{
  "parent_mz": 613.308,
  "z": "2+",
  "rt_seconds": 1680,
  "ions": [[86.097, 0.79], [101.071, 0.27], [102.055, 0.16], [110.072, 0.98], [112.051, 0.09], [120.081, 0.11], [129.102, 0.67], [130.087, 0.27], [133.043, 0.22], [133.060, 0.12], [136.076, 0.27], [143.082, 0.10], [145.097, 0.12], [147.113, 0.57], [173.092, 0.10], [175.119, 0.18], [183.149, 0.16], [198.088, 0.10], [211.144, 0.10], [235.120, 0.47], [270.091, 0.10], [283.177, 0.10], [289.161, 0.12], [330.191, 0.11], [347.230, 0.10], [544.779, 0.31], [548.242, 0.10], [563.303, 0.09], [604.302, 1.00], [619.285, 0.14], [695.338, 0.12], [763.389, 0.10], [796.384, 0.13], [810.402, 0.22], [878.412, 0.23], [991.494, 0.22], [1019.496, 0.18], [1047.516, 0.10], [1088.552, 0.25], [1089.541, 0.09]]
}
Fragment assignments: 147.113 is y1 +K, 347.230 is y3 +SL, 563.303 is y5 +SE, 763.389 is y7 +AE, 878.412 is y8 +D, 991.494 is y9 +L, 1088.552 is y10 +P, 544.779 is y10(2+), 235.120 is b2 +HP, 129.102 is y1-H2O, 130.087 is y1-NH3, 330.191 is b3-H2O, 604.302 is precursor-H2O(2+), 183.149 is internal PL-CO, 211.144 is internal PL, 86.097 is L/I immonium, 102.055 is E immonium, 110.072 is H immonium
Top candidate: HPLDAESESLK (prob. 99%)
Modifications: none | Formula: C52H84N14O20 | Calculated monoisotopic mass: 1224.5986 Da | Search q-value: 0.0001 | Taxon: Giardia intestinalis | Precursor neutral mass: 1224.601 Da | Order not fixed by the main ion series: A5-E6, S7-E8, S9-L10

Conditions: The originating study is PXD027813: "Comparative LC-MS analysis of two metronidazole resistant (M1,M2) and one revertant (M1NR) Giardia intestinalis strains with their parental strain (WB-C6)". The sample was taken from Giardia lamblia ATCC 50803. The sample: material: trophozoite cells; medium: TYI-S-33; strain: WB-C6; genotype: parental, metronidazole sensitive. Proteolysis: trypsin. The peptide ions were fragmented by HCD; the mass spectrometer was Q Exactive Plus.